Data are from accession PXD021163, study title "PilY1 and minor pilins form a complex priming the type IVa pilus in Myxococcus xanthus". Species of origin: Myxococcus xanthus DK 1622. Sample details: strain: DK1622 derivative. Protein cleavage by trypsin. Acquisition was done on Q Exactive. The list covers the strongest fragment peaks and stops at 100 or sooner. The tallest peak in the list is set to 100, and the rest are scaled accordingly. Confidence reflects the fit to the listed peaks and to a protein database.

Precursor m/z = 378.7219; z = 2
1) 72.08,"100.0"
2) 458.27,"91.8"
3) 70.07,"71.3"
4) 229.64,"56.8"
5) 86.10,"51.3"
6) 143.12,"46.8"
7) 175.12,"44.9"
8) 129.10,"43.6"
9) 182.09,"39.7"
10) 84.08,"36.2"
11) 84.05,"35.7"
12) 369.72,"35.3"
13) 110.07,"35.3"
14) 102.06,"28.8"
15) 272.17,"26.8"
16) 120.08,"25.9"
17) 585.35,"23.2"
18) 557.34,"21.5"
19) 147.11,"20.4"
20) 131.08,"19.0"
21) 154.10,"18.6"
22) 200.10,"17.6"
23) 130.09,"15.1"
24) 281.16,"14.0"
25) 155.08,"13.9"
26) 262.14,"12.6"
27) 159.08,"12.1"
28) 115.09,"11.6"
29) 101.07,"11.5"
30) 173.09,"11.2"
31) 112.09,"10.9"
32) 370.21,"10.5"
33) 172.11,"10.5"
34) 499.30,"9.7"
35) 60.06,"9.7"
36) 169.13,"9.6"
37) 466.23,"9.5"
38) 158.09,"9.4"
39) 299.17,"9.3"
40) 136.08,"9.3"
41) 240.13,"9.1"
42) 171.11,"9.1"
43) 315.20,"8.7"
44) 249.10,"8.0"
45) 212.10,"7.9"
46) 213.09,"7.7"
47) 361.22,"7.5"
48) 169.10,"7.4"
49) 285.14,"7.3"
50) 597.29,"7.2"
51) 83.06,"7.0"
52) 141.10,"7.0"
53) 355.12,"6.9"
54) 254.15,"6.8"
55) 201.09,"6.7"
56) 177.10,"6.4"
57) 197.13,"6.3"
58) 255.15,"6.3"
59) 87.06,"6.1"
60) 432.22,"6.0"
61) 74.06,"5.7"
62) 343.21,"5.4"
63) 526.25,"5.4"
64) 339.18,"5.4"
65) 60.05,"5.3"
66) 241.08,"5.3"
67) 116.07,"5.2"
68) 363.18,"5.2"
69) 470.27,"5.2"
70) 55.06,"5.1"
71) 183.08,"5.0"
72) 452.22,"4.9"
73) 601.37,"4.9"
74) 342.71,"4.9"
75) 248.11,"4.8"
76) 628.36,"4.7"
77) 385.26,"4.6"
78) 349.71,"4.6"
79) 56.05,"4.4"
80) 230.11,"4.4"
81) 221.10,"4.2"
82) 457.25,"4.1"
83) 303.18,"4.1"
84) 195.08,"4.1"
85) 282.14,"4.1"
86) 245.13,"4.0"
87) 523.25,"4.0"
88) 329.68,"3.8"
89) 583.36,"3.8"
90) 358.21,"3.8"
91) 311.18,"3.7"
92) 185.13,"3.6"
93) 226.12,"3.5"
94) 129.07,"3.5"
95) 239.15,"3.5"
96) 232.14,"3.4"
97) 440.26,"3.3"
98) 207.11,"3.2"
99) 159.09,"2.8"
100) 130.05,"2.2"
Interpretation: QAVPVSR (very likely)
Modifications: none
Bonds covered: 4 of 6
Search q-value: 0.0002
Neutral mass: 755.429 Da
Residues whose order the peaks leave open: Q1-A2, V5-S6
Marked peaks:
72.08	imm(V)
458.27	y_4
70.07	imm(P)
229.64	y_4(2+)
143.12	int(AV-CO)
175.12	y_1
182.09	b_2-H2O
84.05	imm(Q-NH3)
369.72	p-H2O(2+)
557.34	y_5
200.10	b_2
281.16	b_3-H2O
101.07	a_1
112.09	imm(R-NH3)
370.21	p-NH3(2+)
172.11	a_2
169.13	int(VP-CO)
158.09	y_1-NH3
299.17	b_3
171.11	int(AV)
361.22	y_3
197.13	int(VP)
343.21	y_3-H2O
60.05	imm(S)
183.08	b_2-NH3
282.14	b_3-NH3
245.13	y_2-NH3
440.26	y_4-H2O